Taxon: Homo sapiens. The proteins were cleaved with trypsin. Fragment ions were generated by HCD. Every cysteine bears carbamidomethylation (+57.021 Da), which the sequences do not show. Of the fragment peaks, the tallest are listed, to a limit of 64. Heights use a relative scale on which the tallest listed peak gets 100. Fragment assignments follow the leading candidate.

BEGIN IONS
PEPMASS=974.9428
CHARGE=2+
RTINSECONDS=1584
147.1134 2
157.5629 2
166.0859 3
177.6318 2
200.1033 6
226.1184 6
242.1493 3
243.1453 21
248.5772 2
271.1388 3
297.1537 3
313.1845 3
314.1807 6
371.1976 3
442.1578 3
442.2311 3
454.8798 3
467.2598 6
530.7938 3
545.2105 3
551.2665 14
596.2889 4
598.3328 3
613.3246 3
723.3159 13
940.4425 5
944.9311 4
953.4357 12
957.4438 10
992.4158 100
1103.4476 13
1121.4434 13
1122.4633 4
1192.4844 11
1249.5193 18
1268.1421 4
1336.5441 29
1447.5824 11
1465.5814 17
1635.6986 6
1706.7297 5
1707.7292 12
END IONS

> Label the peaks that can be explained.
y1 at 147.1134; y5 at 551.2665; y7 at 723.3159; y10 at 992.4158; y11 at 1121.4434; y12 at 1192.4844; y13 at 1249.5193; y14 at 1336.5441; y15 at 1465.5814; y17 at 1635.6986; y18 at 1706.7297; b2 at 243.1453; b3 at 314.1807; b4 at 371.1976; b6 at 613.3246; y11-18 at 1103.4476; y15-18 at 1447.5824; b2-17 at 226.1184; b3-17 at 297.1537; b5-17 at 467.2598; b10-17 at 940.4425; AGL internal at 242.1493; PGDGD internal at 442.1578

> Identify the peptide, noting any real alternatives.
  (+43.01)-AKAGLESGAEPGDGDSDTTK [98%]

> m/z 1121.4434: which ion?
The identity of the m/z 1121.4434 peak is y11: the last 11 residues (EPGDGDSDTTK), charge 1+.

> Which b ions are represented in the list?
b2, b3, b4 and b6.

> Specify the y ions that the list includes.
y1, y5, y7, y10, y11, y12, y13, y14, y15, y17 and y18.

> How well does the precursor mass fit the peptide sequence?
The computed m/z is 974.9402; the error is therefore +2.7 ppm.